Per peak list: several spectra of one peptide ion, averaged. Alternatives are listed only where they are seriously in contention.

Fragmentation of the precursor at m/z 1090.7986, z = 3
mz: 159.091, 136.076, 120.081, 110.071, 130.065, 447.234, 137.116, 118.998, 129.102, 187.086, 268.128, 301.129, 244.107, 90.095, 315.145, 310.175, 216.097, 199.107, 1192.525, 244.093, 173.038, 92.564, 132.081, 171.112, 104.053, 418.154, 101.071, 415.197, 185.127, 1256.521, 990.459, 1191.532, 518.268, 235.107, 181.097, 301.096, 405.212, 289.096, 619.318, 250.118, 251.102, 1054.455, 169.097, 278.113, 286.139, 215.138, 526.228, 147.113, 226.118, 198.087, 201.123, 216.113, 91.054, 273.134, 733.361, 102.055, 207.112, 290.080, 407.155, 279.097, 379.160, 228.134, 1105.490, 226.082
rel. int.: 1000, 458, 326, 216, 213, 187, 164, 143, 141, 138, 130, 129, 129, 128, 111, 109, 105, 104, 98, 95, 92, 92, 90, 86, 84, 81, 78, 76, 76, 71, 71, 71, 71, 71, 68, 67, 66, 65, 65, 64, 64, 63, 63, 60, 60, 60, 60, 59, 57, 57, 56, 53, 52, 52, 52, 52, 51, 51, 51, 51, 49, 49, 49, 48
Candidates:
#1 AGWCADYNEPTSFLNTMLSN[Deamidated]SSM[Oxidation]NTAHYK, probability 75%
#2 AGWCADYN[Deamidated]EPTSFLNTMLSNSSM[Oxidation]NTAHYK, probability 5%
#3 AGWCADYNEPTSFLN[Deamidated]TMLSNSSM[Oxidation]NTAHYK, probability 5%
Protein: Periplasmic oligopeptide-binding protein OppA (oppA, P23843) | Position in protein: 440-468 | Species: Escherichia coli
What each peak is under the best match:
m/z 101.07: a2+
m/z 102.06: imm E
m/z 104.05: imm M
m/z 110.07: imm H
m/z 120.08: imm F
m/z 129.10: y1-H2O+
m/z 136.08: imm Y
m/z 147.11: y1+
m/z 159.09: imm W
m/z 171.11: internal-PT-CO
m/z 181.10: internal-PT-H2O
m/z 198.09: internal-NT-H2O
m/z 199.11: internal-PT
m/z 201.12: internal-LS
m/z 207.11: internal-SF-CO
m/z 216.10: internal-NT
m/z 216.11: internal-GW-CO
m/z 226.08: internal-NE-H2O
m/z 228.13: internal-LN
m/z 235.11: internal-SF
m/z 244.09: internal-NE
m/z 244.11: internal-GW
m/z 250.12: internal-YN-CO
m/z 251.10: internal-DY-CO
m/z 268.13: internal-PTS-H2O
m/z 273.13: internal-HY-CO
m/z 278.11: internal-YN
m/z 279.10: internal-DY
m/z 286.14: internal-PTS
m/z 290.08: internal-CAD
m/z 301.13: internal-HY
m/z 310.18: y2+
m/z 315.15: b3+
m/z 407.16: internal-YNE
m/z 418.15: b4+
m/z 447.23: y3+
m/z 518.27: y4+
m/z 619.32: y5+
m/z 733.36: y6+
m/z 990.46: y9-CH4SO+
m/z 1054.46: y9+
m/z 1105.49: y10-CH4SO+
m/z 1192.53: y11-CH4SO+
m/z 1256.52: y11+

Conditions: Sample: Escherichia coli. Fragmentation type: HCD.